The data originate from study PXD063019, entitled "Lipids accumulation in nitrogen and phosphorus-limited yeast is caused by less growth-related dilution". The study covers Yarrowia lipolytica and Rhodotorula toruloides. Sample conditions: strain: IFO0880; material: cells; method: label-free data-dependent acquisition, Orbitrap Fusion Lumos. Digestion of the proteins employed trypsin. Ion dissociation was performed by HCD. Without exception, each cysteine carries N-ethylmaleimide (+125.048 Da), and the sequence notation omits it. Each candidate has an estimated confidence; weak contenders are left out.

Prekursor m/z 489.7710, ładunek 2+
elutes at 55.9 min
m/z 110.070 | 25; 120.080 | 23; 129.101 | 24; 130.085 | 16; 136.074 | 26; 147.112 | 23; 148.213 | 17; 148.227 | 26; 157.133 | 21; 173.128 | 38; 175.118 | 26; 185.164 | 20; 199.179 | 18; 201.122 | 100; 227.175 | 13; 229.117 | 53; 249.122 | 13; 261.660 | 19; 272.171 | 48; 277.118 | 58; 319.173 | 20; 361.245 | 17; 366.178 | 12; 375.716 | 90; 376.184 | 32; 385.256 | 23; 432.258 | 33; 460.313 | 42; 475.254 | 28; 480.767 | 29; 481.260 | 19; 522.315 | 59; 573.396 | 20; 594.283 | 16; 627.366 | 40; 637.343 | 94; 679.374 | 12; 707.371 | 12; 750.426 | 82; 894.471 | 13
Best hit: DLLDHLPR
Conf.: 0.99
Mass error: -2.0 ppm; Precursor neutral mass: 977.527 Da; Stretches of unproven order: none
Fragment assignments: y1 at 175.12; y2 at 272.17; y3 at 385.26; y4 at 522.32; y4²⁺ at 261.66; y5 at 637.34; y5²⁺ at 319.17; y6 at 750.43; y6²⁺ at 375.72; y7²⁺ at 432.26; b2 at 229.12; b5 at 594.28; b6 at 707.37; a2 at 201.12; a6 at 679.37; parent-H2O²⁺ at 480.77; parent-NH3²⁺ at 481.26; LL-CO internal at 199.18; LL internal at 227.18; LDH internal at 366.18; imm H at 110.07